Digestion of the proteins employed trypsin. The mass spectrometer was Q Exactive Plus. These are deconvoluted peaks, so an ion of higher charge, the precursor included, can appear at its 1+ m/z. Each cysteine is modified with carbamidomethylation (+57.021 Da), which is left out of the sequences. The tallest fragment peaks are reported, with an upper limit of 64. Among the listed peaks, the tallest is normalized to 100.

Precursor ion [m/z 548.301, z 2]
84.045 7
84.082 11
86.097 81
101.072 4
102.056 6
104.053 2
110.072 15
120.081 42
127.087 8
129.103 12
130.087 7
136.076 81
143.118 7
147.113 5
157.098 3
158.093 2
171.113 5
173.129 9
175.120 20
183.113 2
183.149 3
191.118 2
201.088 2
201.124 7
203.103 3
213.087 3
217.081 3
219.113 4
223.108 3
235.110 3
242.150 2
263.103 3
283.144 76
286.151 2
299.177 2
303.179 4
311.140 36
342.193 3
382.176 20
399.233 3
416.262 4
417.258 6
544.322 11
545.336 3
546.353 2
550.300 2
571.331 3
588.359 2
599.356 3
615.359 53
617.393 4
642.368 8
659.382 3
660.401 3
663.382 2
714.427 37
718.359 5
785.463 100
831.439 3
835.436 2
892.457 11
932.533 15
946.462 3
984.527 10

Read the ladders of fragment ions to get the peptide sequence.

The precursor ion at m/z 548.301 carries charge 2+, so its neutral mass is 1094.587 Da.

With water plus a proton (19.018) as the starting point, the y ladder from the C-terminus reads:
y1 175.120: +156.102 = R
y2 303.179: +128.059 = Q
y3 416.262: +113.083 = L/I
y4 544.322: +128.060 = Q
y5 615.359: +71.037 = A
y6 714.427: +99.068 = V
y7 785.463: +71.036 = A
y8 932.533: +147.070 = F
Gap from the last y ion to MH+: 163.06 = Y

b series, N-terminal residue first, counted from a proton (1.007):
b2 311.140: +310.133 = possibly F + Y
b3 382.176: +71.036 = A

matched_peptide = YFAVAQLQR; calculated_mass = 1094.587 Da. These steps cannot tell L from I.

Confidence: 0.99
Peak annotations: 785.463 y7, 86.097 Imm-L/I, 136.076 Imm-Y, 283.144 a2, 615.359 y5, 120.081 Imm-F, 714.427 y6, 311.140 b2, 382.176 b3, 175.120 y1, 932.533 y8, 544.322 y4, 84.045 Imm-Q-NH3, 143.118 internal-AV-CO, 171.113 internal-AV, 416.262 y3, 101.072 Imm-Q, 219.113 internal-FA, 303.179 y2, 399.233 y3-NH3, 158.093 y1-NH3, 286.151 y2-NH3, 191.118 internal-FA-CO, 242.150 internal-QL